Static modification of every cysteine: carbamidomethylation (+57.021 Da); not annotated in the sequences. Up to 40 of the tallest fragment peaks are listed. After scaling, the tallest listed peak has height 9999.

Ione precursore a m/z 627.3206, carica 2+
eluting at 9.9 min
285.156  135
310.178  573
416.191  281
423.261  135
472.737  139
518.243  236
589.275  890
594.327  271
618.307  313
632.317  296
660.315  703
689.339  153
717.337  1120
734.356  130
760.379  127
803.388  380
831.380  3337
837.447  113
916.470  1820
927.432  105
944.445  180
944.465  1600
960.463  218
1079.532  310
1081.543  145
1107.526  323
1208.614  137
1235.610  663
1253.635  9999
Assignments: int GNL = 285.16, y2 = 310.18, b8(2+) = 416.19, y3 = 423.26, b9(2+) = 472.74, b4 = 518.24, b5 = 589.28, y5 = 594.33, a6 = 632.32, b6 = 660.32, a7 = 689.34, b7 = 717.34, a8 = 803.39, b8 = 831.38, y8 = 837.45, a9 = 916.47, b9-NH3 = 927.43, b9 = 944.47, y10-H2O = 1079.53, b10 = 1107.53, precursor = 1253.64
What it could be:
1. RMETAAGNLYK (99%)
Formula: C53H88N16O17S
Precursor error: +2.6 ppm
Cleavages seen: 8 of 10
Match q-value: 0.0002
Measured neutral mass: 1252.627 Da

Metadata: Protease used: trypsin. MS/MS acquired on timsTOF Pro.